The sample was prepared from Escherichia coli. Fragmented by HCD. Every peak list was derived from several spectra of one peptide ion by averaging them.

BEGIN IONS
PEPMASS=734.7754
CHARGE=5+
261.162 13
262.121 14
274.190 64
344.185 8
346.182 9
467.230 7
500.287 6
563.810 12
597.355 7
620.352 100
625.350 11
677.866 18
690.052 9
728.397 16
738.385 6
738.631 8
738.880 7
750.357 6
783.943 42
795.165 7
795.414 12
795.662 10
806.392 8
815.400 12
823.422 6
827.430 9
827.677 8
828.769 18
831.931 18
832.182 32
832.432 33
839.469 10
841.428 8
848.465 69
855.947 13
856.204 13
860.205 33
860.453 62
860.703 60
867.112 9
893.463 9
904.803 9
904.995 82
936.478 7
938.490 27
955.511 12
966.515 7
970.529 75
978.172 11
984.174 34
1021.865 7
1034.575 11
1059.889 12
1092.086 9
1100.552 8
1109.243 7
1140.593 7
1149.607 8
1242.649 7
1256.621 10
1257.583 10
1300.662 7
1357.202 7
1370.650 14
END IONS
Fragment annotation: y2 at 274.190 | y4 at 500.287 | y9++ at 563.810 | y10++ at 620.352 | y11++ at 677.866 | y13++ at 783.943 | y14++ at 848.465 | y16++ at 970.529 | y17++ at 1034.575 | y17+++ at 690.052 | y18++ at 1092.086 | y18+++ at 728.397 | y19++ at 1149.607 | y20++ at 1242.649 | y20+++ at 828.769 | y21+++ at 867.112 | y22+++ at 904.803 | y23+++ at 938.490 | y24+++ at 984.174 | y25+++ at 1021.865 | y26+++ at 1059.889 | b3 at 346.182 | y19-H2O++ at 1140.593 | int(LF) at 261.162 | int(FN) at 262.121 | int(HTLD) at 467.230
Rank 1: TMLFNIHTLDWDDKMLEVLDIPREMLPEVR (99%)
Modifications: none
Calculated mass: 3668.8405 Da
Share of listed intensity explained: 50%
Protein match: Glycerol kinase (glpK, P0A6F3)
Residues: 190-219
Organism: Escherichia coli
Order not fixed by the main ion series: T1-L3, M15-L16, V18-L19, P22-L26, P27-E28, V29-R30